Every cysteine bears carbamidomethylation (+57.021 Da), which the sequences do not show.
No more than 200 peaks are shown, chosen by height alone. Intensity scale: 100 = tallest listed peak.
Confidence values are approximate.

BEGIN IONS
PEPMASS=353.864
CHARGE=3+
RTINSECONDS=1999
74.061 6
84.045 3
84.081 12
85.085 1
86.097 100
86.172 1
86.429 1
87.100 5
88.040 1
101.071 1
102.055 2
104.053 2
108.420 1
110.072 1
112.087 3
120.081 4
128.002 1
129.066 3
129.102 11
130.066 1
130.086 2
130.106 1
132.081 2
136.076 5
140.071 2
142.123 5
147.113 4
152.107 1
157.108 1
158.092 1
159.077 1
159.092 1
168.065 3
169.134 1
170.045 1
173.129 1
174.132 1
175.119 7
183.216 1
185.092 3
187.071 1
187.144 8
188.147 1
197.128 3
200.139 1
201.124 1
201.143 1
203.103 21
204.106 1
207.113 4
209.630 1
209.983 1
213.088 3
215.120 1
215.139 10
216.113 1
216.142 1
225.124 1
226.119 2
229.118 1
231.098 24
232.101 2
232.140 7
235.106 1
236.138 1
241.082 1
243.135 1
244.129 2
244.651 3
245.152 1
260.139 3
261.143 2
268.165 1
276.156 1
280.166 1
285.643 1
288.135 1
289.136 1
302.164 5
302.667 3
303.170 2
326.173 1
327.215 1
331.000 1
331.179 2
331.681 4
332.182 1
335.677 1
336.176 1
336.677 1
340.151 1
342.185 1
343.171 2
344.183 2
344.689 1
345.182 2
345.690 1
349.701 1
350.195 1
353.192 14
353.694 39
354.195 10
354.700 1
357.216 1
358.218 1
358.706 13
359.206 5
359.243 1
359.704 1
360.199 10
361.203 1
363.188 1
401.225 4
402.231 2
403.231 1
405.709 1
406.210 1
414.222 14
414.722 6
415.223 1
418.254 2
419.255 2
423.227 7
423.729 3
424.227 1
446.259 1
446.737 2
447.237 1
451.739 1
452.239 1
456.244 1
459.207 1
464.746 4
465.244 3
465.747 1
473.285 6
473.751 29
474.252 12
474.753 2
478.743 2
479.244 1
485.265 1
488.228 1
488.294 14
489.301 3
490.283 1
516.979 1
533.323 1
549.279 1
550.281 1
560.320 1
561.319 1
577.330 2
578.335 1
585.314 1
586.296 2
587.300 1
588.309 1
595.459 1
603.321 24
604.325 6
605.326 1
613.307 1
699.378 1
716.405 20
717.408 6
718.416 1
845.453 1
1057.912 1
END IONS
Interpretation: ITEIDKQGR
Reliability: very high, 99%
Calculated monoisotopic mass: 1058.5720 Da; Backbone bonds with an ion: 8 of 8; Neutral mass: 1058.570 Da
Peak identities:
74.061  imm(T)
84.045  imm(E-H2O)
84.081  imm(K-NH3)
85.085  imm(K-NH3) 13C
86.097  imm(L/I)
87.100  imm(L/I) 13C
88.040  imm(D)
101.071  imm(Q)
102.055  imm(E)
112.087  imm(R-NH3)
157.108  y1-H2O
158.092  y1-NH3
175.119  y1
187.144  a2
188.147  a2 13C
197.128  b2-H2O
201.124  internal-ID-CO
203.103  internal-TE-CO
204.106  internal-TE-CO 13C
213.088  internal-TE-H2O
215.139  b2
216.142  b2 13C
225.124  internal-EI-H2O
229.118  internal-ID
231.098  internal-TE
232.101  internal-TE 13C
232.140  y2
236.138  y4-NH3 2+
243.135  internal-EI
244.129  internal-DK
244.651  y4 2+
245.152  y4 2+ 13C
302.164  y5 2+
302.667  y5 2+ 13C
303.170  y5 2+ 13C2
326.173  b3-H2O
342.185  b6-NH3 2+
343.171  y3-NH3
344.183  b3
349.701  y6-H2O 2+
350.195  y6-NH3 2+
357.216  internal-IDK
358.706  y6 2+
359.206  y6 2+ 13C
359.704  y6 2+ 13C2
360.199  y3
361.203  y3 13C
414.222  y7-H2O 2+
414.722  y7-H2O 2+ 13C
415.223  y7-H2O 2+ 13C2
423.227  y7 2+
423.729  y7 2+ 13C
424.227  y7 2+ 13C2
459.207  internal-TEID
464.746  y8-H2O 2+
465.244  y8-H2O 2+ 13C
465.747  y8-H2O 2+ 13C2
473.751  y8 2+
474.252  y8 2+ 13C
474.753  y8 2+ 13C2
488.294  y4
489.301  y4 13C
585.314  y5-H2O
586.296  y5-NH3
587.300  y5-NH3 13C
603.321  y5
604.325  y5 13C
605.326  y5 13C2
699.378  y6-NH3
716.405  y6
717.408  y6 13C
718.416  y6 13C2
845.453  y7

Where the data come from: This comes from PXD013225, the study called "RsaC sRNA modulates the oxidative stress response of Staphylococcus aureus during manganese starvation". Sample source (organism): Staphylococcus aureus. The study examines how the atypical small RNA RsaC of Staphylococcus aureus controls the oxidative stress response, manganese import and nutritional immunity. Label-free proteomics compared cytoplasmic proteins of tested strains grown for 6 h in BHI or in manganese-depleted (chelex-treated) BHI with or without added MnCl2. Recorded for this sample: material: cytoplasmic proteins; method: label-free nanoLC-MS/MS. Enzymatic digestion was performed using trypsin.